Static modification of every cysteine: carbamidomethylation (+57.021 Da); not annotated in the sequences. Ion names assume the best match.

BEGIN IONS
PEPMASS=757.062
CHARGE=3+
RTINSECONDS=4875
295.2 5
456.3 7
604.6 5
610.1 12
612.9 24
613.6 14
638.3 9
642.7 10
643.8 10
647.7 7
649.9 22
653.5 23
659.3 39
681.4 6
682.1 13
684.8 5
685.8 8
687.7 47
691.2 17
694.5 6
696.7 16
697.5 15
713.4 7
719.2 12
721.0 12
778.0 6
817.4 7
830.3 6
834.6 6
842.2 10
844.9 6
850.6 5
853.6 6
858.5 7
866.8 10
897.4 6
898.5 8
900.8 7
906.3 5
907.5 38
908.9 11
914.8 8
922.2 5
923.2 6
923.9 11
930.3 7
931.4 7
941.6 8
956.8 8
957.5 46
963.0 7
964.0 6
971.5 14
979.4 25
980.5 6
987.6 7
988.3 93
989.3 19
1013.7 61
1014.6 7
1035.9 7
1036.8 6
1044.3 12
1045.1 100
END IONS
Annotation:
295.2 y(2) +IY
649.9 y(10)++
907.5 y(15)++
956.8 y(16)++ +V
1013.7 y(17)++ +L
456.3 b(4)
971.5 b(9)
685.8 b(12)++ +RKN
721.0 b(13)++ +A
842.2 b(15)++ +LE
988.3 b(17)++ +EY
659.3 b(17)+++
638.3 b(6)-H2O or y(16)+++
Best match: DKLVAETVDRKNALEEYIY
Chance of being right: 0.99
Calculated mass: 2268.1638 Da; Cleavages seen: 8 of 18; Organism: Schizosaccharomyces pombe; Measured neutral mass: 2268.164 Da; Order taken from the database: D1-K2, A5-D9, R10-N12, L14-E15, E16-Y17, I18-Y19

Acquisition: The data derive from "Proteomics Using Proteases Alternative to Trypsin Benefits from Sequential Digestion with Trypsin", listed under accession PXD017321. The sample was prepared from Schizosaccharomyces pombe OY26. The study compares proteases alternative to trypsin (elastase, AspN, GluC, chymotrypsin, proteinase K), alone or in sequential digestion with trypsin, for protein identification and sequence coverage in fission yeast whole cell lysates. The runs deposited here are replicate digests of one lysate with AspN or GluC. Sample conditions: strain: oy26; material: whole cell lysate; extract: in-gel digest with AspN. Protease: Asp-N. Fragment spectra were generated by CID and measured on LTQ Orbitrap Elite. Low-resolution MS/MS; allow 0.5 m/z on fragment masses.